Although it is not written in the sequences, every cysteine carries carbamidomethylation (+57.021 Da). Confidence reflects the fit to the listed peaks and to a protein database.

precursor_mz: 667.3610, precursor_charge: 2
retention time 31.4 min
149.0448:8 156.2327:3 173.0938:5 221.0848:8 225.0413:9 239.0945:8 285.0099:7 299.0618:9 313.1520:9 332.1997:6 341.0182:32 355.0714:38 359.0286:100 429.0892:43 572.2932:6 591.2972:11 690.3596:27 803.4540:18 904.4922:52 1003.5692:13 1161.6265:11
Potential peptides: {"ATGTVTIVCVANK": 0.99}
Modified residues: only the fixed ones
Precursor error: +0.2 ppm
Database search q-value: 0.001
Observed mass: 1332.707 Da
Stretches of unproven order: A1-T2, G3-T4, C9-V10, A11-K13
Marked peaks: 173.0938: b2; 313.1520: b4-H2O; 332.1997: y3; 591.2972: y5; 690.3596: y6; 803.4540: y7; 904.4922: y8; 1003.5692: y9; 1161.6265: y11

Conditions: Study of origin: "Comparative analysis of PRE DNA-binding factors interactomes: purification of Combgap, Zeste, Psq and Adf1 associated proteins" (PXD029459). Organism of origin: Drosophila melanogaster. Proteins were proteolysed with trypsin. Instrument used: Orbitrap Fusion Lumos.